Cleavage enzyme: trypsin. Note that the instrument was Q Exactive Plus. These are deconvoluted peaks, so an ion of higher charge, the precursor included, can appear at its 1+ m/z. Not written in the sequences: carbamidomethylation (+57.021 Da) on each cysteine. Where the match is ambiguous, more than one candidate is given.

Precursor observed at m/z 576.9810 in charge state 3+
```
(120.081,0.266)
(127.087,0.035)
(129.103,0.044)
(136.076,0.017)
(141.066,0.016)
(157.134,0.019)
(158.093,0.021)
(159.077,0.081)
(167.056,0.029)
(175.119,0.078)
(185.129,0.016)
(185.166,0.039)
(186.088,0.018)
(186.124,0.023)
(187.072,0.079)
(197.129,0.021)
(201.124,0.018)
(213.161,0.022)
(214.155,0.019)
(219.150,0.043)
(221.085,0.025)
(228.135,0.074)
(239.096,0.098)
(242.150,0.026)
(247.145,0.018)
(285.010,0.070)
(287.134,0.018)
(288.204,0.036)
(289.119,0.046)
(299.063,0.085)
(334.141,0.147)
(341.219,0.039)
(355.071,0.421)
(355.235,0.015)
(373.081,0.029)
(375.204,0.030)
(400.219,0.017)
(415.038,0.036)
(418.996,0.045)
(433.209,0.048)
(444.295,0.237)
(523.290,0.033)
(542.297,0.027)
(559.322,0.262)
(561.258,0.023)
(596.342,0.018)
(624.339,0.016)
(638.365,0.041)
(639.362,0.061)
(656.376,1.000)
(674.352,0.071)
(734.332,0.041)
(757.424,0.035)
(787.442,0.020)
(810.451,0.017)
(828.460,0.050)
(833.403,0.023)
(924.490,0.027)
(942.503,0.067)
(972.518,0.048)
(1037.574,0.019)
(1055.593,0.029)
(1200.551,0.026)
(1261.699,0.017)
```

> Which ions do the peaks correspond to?
175.119	y1
288.204	y2
444.295	y4
559.322	y5
656.376	y6
757.424	y7
828.460	y8
942.503	y9
1055.593	y10
187.072	b2
334.141	b3
433.209	b4
674.352	b6
787.442	b7
972.518	b9
158.093	y1-NH3
542.297	y5-NH3
810.451	y8-H2O
924.490	y9-H2O
1037.574	y10-H2O
159.077	a2
185.166	internal VI-CO
186.088	internal NA
213.161	internal VI
214.155	internal QL-CO
219.150	internal FV-CO
228.135	internal VQ
242.150	internal QL
247.145	internal FV
287.134	internal NAT
341.219	internal VQL
355.235	internal QLL
375.204	internal FVQ
400.219	internal LNAT
120.081	F immonium

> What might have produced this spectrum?
DAFVQLLNATPN(+0.98)GVIR [0.99]

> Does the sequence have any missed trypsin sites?
Count: 0.

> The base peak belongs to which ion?
m/z 656.376 is assigned as y6, that is, the last 6 residues (PNGVIR), charge 1+.